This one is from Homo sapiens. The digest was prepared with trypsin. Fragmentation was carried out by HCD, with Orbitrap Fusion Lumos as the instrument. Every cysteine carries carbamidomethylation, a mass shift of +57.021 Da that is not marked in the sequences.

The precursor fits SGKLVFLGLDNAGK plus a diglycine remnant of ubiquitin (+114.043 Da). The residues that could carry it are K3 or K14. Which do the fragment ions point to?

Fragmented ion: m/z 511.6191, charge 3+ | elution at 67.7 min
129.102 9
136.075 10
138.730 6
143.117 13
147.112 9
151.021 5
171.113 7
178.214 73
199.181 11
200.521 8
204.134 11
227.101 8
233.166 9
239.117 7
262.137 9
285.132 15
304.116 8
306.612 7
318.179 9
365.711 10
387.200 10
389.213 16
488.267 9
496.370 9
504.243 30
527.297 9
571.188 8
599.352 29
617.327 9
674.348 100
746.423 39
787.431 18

The peptide is SGK[GG]LVFLGLDNAGK, with the modification on K3. With the modification on K3 there is a fit to y5 at 504.243, y7 at 674.348 and b6 at 746.423; with it on K14 there is not.

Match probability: 99%
Peak labels:
129.102 → y1-H2O
143.117 → internal-LG-CO
147.112 → y1
171.113 → internal-LG
204.134 → y2
318.179 → internal-FLG
387.200 → b3
389.213 → y4
504.243 → y5
599.352 → b5
617.327 → y6
674.348 → y7
746.423 → b6
787.431 → y8